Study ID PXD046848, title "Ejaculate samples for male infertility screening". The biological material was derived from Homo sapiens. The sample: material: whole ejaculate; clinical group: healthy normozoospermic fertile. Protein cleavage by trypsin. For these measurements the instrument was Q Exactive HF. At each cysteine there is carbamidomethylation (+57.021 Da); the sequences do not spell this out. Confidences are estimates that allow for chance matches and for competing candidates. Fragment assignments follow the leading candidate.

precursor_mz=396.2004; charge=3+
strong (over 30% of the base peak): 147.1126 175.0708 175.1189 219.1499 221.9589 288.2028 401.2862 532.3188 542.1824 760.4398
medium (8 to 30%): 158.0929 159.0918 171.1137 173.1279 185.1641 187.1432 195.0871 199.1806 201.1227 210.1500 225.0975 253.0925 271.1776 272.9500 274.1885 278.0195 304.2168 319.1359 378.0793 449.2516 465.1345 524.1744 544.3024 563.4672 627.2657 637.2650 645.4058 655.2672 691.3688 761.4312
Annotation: y(1) +R at 175.1189 | y(2) +L at 288.2028 | y(3) +L at 401.2862 | y(5) +LM at 645.4058 | y(6) +D at 760.4398 | y(7)++ +H at 449.2516 | b(5) at 542.1824 | b(6) +L at 655.2672 | y(1)-NH3 at 158.0929 | y(2)-NH3 at 271.1776 | b(5)-H2O at 524.1744 | b(6)-H2O++ at 319.1359 | a(2) at 175.0708 | SH internal at 225.0975 | HD internal at 253.0925
Interpretation: DSSHDLMLLR
Match probability: 0.99
Modifications: none; Elemental formula: C49H83N15O17S; Monoisotopic mass: 1185.5812 Da; Explained intensity: 52%; Bond coverage: 7 of 9; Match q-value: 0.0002; Observed mass: 1185.579 Da